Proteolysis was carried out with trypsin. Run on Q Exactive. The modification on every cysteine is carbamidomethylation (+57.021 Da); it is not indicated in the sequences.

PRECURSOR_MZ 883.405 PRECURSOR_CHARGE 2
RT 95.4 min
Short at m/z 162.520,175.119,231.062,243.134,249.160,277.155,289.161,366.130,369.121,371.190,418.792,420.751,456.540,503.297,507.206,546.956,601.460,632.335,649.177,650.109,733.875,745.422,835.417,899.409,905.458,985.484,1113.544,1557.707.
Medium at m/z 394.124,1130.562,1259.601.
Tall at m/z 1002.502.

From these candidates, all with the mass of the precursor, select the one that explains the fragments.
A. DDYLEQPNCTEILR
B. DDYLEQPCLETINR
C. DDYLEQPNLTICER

The peptide is DDYLEQPCLETINR (B). How many b and y ions does each candidate match? 8 for A, 12 for B and 8 for C.

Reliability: almost certain, 99%
Labelled peaks: 175.119 (y_1), 231.062 (b_2), 243.134 (internal-LE), 249.160 (internal-YL-28), 277.155 (internal-YL), 289.161 (y_2), 366.130 (a_3), 371.190 (internal-LEQ), 394.124 (b_3), 503.297 (y_4), 507.206 (b_4), 632.335 (y_5), 745.422 (y_6), 905.458 (y_7), 985.484 (y_8-17), 1002.502 (y_8), 1113.544 (y_9-17), 1130.562 (y_9), 1259.601 (y_10)